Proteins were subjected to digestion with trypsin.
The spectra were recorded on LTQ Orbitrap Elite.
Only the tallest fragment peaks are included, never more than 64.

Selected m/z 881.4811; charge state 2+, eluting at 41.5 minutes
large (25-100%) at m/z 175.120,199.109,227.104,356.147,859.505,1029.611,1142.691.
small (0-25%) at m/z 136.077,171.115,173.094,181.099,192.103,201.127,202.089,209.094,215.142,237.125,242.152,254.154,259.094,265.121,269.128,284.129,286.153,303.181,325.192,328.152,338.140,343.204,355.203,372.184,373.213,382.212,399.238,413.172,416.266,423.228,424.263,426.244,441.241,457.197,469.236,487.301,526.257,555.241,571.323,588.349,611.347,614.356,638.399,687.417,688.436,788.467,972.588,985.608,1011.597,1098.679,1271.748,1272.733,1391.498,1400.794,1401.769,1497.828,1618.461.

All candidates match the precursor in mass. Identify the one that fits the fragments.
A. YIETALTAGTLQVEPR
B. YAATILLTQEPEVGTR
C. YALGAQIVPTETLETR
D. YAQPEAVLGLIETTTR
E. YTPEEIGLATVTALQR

E. Matched b and y ions stand at 1 for A, 1 for B, 1 for C, 1 for D and 15 for E.

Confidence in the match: confident, 99%
Explained peaks:
y1	175.120
y2	303.181
y3	416.266
y4	487.301
y5	588.349
y6	687.417
y7	788.467
y8	859.505
y9	972.588
y10	1029.611
y11	1142.691
y12	1271.748
y13	1400.794
y14	1497.828
b2	265.121
y2-NH3	286.153
y3-NH3	399.238
y5-NH3	571.323
y10-H2O	1011.597
a2	237.125
internal IG	171.115
internal AT	173.094
internal TP-H2O	181.099
internal TP	199.109
internal TV	201.127
internal PE-H2O	209.094
internal PE	227.104
internal LQ	242.152
internal EE	259.094
internal TPE	328.152
internal PEE	356.147
internal ATVT	373.213
internal TPEE	457.197
internal PEEIG	526.257
imm Y	136.077